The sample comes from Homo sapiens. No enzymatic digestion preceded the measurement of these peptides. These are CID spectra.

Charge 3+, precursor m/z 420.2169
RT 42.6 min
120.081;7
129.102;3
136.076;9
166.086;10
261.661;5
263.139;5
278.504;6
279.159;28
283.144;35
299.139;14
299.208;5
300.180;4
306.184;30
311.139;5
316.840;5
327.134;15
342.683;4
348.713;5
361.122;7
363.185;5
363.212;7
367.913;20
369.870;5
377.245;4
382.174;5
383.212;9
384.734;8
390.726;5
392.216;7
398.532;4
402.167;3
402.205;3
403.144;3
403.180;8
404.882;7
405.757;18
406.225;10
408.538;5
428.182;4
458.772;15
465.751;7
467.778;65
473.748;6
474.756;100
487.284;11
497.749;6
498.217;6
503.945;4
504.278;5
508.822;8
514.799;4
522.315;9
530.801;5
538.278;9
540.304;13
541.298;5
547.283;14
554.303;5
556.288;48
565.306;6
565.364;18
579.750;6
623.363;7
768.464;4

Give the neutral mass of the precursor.
1257.629 Da, calculated as (m/z − 1.00728) × 3.

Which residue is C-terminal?
F, that is, phenylalanine.

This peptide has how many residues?
Residues: 9.

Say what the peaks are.
imm. F 120.081
imm. Y 136.076
y1 166.086
a2 283.144
b2 311.139
y7³⁺ 316.840
y5²⁺ 348.713
y6²⁺ 406.225
y7-H2O²⁺ 465.751
y7²⁺ 474.756
b7²⁺ 497.749
b8-H2O²⁺ 538.278
b8²⁺ 547.283
y8²⁺ 556.288

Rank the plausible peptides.
FYHDRFKVF
Confidence in the match: 99%
Lower-ranked matches: none in contention